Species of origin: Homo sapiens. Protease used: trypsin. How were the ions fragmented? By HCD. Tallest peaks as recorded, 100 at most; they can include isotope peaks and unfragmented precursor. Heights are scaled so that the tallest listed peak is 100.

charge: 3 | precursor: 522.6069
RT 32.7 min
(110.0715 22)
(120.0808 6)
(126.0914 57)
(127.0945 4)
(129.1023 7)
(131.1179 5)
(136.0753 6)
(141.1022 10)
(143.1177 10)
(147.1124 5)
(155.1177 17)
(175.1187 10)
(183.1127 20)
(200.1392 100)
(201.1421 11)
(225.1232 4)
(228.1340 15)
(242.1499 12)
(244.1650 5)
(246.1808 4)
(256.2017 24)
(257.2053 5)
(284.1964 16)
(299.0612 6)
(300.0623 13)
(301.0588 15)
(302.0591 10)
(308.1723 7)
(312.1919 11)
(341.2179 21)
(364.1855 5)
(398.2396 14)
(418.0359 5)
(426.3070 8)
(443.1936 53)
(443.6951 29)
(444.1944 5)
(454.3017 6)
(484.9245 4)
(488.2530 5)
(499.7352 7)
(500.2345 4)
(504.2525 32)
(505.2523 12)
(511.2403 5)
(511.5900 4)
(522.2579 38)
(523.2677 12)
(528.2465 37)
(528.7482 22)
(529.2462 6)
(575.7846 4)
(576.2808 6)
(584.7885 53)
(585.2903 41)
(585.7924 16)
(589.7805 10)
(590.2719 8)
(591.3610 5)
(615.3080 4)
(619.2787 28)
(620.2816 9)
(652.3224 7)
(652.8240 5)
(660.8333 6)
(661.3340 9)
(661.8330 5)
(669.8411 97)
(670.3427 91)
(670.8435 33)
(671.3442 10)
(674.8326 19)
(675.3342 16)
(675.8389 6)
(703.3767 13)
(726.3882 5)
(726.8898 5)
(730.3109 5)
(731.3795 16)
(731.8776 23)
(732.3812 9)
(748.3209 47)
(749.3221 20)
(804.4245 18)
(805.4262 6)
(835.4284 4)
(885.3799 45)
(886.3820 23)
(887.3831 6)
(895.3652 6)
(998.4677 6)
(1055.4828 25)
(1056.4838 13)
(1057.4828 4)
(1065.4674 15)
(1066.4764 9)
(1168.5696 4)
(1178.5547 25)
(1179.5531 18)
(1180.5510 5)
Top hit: NIK(ac)LGIHEDSQNR
ID confidence: 0.98
Chemical formula: C65H108N22O23
Monoisotopic mass: 1564.7958 Da
Precursor mass error: +2.0 ppm
Cleavages seen: 10 of 12
Source protein: Heat shock protein HSP 90-alpha (HSP90AA1, P07900)
Location: 444-456
Species: Homo sapiens
Observed mass: 1564.799 Da
Order taken from the database: S10-N12
What each peak is:
110.0715: immonium H
126.0914: immonium K(ac)-NH3
127.0945: immonium K(ac)-NH3 M+1
143.1177: immonium K(ac)
175.1187: y1
200.1392: a2
201.1421: a2 M+1
228.1340: b2
256.2017: internal IK(ac)-CO
257.2053: internal IK(ac)-CO M+1
284.1964: internal IK(ac)
308.1723: internal GIH
341.2179: b6++
398.2396: b3
443.1936: y7++
443.6951: y7++ M+1
444.1944: y7++ M+2
454.3017: internal IK(ac)LG
499.7352: y8++
500.2345: y8++ M+1
504.2525: y4
505.2523: y4 M+1
528.2465: y9++
528.7482: y9++ M+1
529.2462: y9++ M+2
575.7846: y10-H2O++
576.2808: y10-NH3++
584.7885: y10++
585.2903: y10++ M+1
585.7924: y10++ M+2
619.2787: y5
620.2816: y5 M+1
660.8333: y11-H2O++
661.3340: y11-NH3++
661.8330: y11-NH3++ M+1
669.8411: y11++
670.3427: y11++ M+1
670.8435: y11++ M+2
671.3442: y11++ M+3
726.3882: y12++
726.8898: y12++ M+1
730.3109: y6-H2O
748.3209: y6
749.3221: y6 M+1
885.3799: y7
886.3820: y7 M+1
887.3831: y7 M+2
998.4677: y8
1055.4828: y9
1056.4838: y9 M+1
1057.4828: y9 M+2
1168.5696: y10